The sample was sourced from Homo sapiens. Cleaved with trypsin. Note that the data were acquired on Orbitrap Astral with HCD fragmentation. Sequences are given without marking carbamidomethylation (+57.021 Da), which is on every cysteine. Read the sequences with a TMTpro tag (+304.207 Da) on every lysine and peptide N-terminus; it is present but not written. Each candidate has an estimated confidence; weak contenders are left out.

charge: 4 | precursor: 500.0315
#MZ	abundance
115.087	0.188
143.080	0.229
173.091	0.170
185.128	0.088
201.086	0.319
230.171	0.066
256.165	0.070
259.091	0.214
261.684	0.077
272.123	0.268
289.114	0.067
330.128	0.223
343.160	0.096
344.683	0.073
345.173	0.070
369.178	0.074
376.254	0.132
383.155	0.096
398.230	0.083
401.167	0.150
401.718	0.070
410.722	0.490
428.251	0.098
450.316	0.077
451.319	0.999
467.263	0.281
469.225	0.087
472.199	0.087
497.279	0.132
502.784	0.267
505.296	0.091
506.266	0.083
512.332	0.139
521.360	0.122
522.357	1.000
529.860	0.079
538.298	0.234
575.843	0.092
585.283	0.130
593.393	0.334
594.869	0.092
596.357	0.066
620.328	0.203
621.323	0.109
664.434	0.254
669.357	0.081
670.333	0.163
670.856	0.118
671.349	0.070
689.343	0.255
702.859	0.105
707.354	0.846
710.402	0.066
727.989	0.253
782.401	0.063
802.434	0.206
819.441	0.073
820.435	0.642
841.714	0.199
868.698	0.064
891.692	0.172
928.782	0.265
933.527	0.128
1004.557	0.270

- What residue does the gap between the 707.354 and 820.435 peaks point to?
  The two peaks differ by 113.081; this matches leucine or isoleucine (L/I), residue mass 113.084.

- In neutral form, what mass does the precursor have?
  Result 1996.097 Da; calc: (m/z − 1.00728) × 4.

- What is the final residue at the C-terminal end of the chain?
  K, that is, lysine.

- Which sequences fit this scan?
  {"AEDSLLAAEEAAAK": 0.99}

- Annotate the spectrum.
  522.357: y2
451.319: y1
707.354: b4
820.435: b5
593.393: y3
201.086: int. AE
1004.557: b7
272.123: int. AAE
689.343: b4-H2O
664.434: y4
143.080: int. AA
330.128: int. AEE
259.091: int. EE
802.434: b5-H2O
620.328: b3
115.087: int. AA-CO
173.091: int. AE-CO
401.167: int. AAEE
376.254: b1
497.279: y7++
933.527: b6
343.160: int. EAAA
505.296: b2
185.128: int. LA
261.684: y2++
256.165: int. LAA

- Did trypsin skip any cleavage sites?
  No, none.

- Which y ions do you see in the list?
  y1, y2, y3, y4 and y7.

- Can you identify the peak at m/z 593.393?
  What appears at m/z 593.393 is y3, namely the last 3 residues (AAK), charge 1+.

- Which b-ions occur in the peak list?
  b1, b2, b3, b4, b5, b6 and b7.